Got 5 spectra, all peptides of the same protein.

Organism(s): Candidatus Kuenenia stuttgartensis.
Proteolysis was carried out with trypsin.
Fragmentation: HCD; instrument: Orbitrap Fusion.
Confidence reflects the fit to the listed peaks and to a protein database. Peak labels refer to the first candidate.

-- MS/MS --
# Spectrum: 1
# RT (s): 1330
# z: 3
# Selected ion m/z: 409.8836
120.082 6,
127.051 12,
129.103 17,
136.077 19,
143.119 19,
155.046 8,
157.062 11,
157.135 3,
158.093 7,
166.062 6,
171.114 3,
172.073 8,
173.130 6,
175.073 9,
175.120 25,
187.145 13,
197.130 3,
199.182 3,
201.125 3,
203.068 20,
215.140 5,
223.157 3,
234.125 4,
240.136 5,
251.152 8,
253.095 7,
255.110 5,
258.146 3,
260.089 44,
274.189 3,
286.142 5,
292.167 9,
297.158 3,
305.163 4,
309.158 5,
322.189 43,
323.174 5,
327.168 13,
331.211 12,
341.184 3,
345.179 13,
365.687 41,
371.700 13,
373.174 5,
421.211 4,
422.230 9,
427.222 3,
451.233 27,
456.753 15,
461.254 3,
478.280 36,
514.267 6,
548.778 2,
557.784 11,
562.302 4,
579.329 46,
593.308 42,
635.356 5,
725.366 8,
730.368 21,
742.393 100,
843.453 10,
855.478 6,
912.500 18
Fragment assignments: 120.082: imm F, 136.077: imm Y, 143.119: int GI-28, 158.093: y1-17, 171.114: int GI, 173.130: a2, 175.073: int SD-28, 175.120: y1, 201.125: b2, 203.068: int SD, 240.136: int KE-18, 258.146: int KE, 260.089: int SDG, 286.142: int DGI, 292.167: int YK, 305.163: y2-17, 322.189: y2, 345.179: a4, 371.700: y5^2, 373.174: b4, 421.211: int YKE, 451.233: y3, 456.753: y7^2, 514.267: y8^2, 548.778: y9-18^2, 557.784: y9^2, 562.302: y4-17, 579.329: y4, 725.366: y5-17, 742.393: y5, 855.478: y6, 912.500: y7
Peptide matches:
1. ISDGIYKEFR (confident, 99%)
Likely co-fragmented peptide: GNTIIHDFGVR, charge 3, m/z 410.22; its peaks: 172.073: b2, 274.189: y2, 331.211: y3, 478.280: y4, 593.308: y5, 730.368: y6, 843.453: y7

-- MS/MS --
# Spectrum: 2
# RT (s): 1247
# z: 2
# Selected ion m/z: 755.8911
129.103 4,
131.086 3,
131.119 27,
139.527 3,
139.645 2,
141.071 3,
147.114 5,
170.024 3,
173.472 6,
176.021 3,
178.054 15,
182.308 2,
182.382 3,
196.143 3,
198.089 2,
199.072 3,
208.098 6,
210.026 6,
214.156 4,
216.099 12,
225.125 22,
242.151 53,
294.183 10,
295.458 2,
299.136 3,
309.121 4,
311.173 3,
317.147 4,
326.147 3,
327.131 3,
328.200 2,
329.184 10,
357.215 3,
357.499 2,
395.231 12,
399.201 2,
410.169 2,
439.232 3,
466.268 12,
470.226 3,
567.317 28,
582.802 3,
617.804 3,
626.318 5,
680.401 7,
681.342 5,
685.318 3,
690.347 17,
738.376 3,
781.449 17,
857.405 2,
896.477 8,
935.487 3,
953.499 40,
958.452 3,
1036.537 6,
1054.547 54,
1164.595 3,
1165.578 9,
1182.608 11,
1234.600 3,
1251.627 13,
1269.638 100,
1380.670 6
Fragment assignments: 129.103: y1-18, 147.114: y1, 198.089: int QS-18, 214.156: a2, 216.099: int QS, 225.125: b2-17, 242.151: b2, 294.183: y2, 299.136: int SQT-18, 311.173: b3-18, 317.147: int SQT, 329.184: b3, 395.231: y3, 439.232: b4-18, 466.268: y4, 567.317: y5, 582.802: y11-18^2, 626.318: y12-18^2, 680.401: y6, 690.347: y13-18^2, 781.449: y7, 896.477: y8, 935.487: y9-18, 953.499: y9, 1036.537: y10-18, 1054.547: y10, 1164.595: y11-18, 1165.578: y11-17, 1182.608: y11, 1251.627: y12-18, 1269.638: y12, 1380.670: y13-17
Peptide matches:
1. IQSQTGDTITATFK (confident, 99%)

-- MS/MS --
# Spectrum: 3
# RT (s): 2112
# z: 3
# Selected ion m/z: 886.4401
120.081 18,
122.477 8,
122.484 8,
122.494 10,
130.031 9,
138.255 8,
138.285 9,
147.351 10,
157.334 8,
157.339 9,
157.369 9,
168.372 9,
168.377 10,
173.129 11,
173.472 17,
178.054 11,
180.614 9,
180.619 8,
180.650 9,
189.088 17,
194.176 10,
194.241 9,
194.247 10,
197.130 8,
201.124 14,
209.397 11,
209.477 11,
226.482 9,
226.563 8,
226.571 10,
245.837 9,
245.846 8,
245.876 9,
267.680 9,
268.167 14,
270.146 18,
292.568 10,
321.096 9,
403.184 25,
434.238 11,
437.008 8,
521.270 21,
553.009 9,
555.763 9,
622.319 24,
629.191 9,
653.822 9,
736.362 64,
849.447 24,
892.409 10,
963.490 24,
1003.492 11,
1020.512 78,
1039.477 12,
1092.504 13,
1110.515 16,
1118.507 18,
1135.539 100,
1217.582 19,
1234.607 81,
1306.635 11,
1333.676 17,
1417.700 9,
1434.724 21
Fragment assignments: 120.081: imm F, 173.129: int TV-28, 189.088: b2, 201.124: int TV, 270.146: b3-18, 403.184: b4, 434.238: y4, 521.270: y5, 622.319: y6, 736.362: y7, 849.447: y8, 892.409: b8, 963.490: y9, 1003.492: y10-17, 1020.512: y10, 1039.477: b9, 1092.504: b10-18, 1110.515: b10, 1118.507: y11-17, 1135.539: y11, 1217.582: y12-17, 1234.607: y12, 1306.635: b12-18, 1333.676: y13, 1417.700: y14-17, 1434.724: y14
Peptide matches:
1. TSVDINDFFAITVVDGNLNTSSTAR (confident, 99%)

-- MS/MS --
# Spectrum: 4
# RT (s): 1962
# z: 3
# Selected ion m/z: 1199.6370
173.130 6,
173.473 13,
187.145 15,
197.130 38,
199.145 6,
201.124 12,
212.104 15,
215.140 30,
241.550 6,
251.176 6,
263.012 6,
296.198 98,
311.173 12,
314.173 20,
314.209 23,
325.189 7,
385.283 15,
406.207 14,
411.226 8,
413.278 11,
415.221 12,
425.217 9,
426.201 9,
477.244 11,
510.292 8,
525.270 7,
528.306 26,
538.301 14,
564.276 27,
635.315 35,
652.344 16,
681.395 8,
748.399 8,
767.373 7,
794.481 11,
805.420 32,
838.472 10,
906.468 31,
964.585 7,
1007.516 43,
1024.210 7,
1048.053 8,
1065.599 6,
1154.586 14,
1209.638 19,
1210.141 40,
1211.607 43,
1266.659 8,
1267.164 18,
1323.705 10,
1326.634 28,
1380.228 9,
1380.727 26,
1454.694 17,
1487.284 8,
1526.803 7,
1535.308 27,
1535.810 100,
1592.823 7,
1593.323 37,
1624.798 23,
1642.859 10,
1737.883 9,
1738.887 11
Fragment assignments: 173.130: int TV-28, 187.145: a2, 197.130: b2-18, 199.145: int VV, 201.124: int TV, 212.104: int PN, 215.140: b2, 296.198: b3-18, 311.173: int PNV, 314.173: int VVD, 314.209: b3, 325.189: int LNP, 385.283: a4, 406.207: y4, 411.226: int VVDP, 413.278: b4, 415.221: int TVVD, 425.217: int PNVN, 426.201: int VDPN, 477.244: y5, 510.292: b5-18, 528.306: b5, 538.301: int PNVNL, 564.276: y6, 635.315: y7, 652.344: int PNVNLN, 681.395: int PNLKEV, 748.399: y8, 805.420: y9, 838.472: b8, 906.468: y10, 1007.516: y11, 1065.599: b10, 1154.586: y12, 1209.638: y24^2, 1210.141: y24^2 13C, 1211.607: y13, 1266.659: y25^2, 1267.164: y25^2 13C, 1326.634: y14, 1380.228: y27^2, 1380.727: y27^2 13C, 1454.694: y15, 1526.803: y30-17^2, 1535.308: y30^2, 1592.823: y31^2, 1624.798: y17, 1737.883: y18, 1738.887: y18 13C
Peptide matches:
1. ITVVDPNVNLNPNLKEVIGLQDGFTTGLASAGSSR (confident, 99%)

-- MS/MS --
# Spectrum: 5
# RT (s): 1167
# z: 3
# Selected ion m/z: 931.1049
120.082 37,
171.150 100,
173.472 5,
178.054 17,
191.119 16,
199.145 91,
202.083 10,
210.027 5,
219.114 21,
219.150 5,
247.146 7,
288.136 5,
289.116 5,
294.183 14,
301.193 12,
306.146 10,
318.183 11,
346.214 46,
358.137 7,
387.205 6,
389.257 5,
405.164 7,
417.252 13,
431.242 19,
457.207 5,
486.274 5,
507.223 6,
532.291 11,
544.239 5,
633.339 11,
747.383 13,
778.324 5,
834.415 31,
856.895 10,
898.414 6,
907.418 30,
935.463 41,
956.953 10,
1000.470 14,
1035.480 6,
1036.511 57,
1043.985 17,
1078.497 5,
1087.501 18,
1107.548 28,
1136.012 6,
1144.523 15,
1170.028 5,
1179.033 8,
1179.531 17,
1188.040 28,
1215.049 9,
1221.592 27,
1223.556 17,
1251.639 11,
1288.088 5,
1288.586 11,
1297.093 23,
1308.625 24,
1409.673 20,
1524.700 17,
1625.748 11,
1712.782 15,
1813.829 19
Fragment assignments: 120.082: imm F, 171.150: a2, 191.119: int FA-28, 199.145: b2, 202.083: int SN, 219.114: int FA, 219.150: int VF-28, 247.146: int VF, 288.136: int FAS-18, 289.116: int SNS, 294.183: y2, 306.146: int FAS, 318.183: int VFA, 346.214: b3, 389.257: a4, 405.164: int TSTD, 417.252: b4, 431.242: y3, 486.274: b5-18, 532.291: y4, 633.339: y5, 747.383: y6, 834.415: y7, 856.895: y16^2, 898.414: y17-18^2, 907.418: y17^2, 935.463: y8, 956.953: y18^2, 1000.470: y19^2, 1035.480: y20-17^2, 1036.511: y9, 1043.985: y20^2, 1078.497: y21-18^2, 1087.501: y21^2, 1107.548: y10, 1136.012: y22-17^2, 1144.523: y22^2, 1179.033: y23-18^2, 1179.531: y23-17^2, 1188.040: y23^2, 1215.049: y24-17^2, 1221.592: y11, 1223.556: y24^2, 1288.088: y25-18^2, 1288.586: y25-17^2, 1297.093: y25^2, 1308.625: y12, 1409.673: y13, 1524.700: y14, 1625.748: y15, 1712.782: y16, 1813.829: y17
Peptide matches:
1. VVFASNSSSVTSTDTSNATTSNTTHFK (confident, 99%)

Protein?
S-layer protein (KsCSTR_09970, A0A6G7GLF5, Kuenenia stuttgartiensis).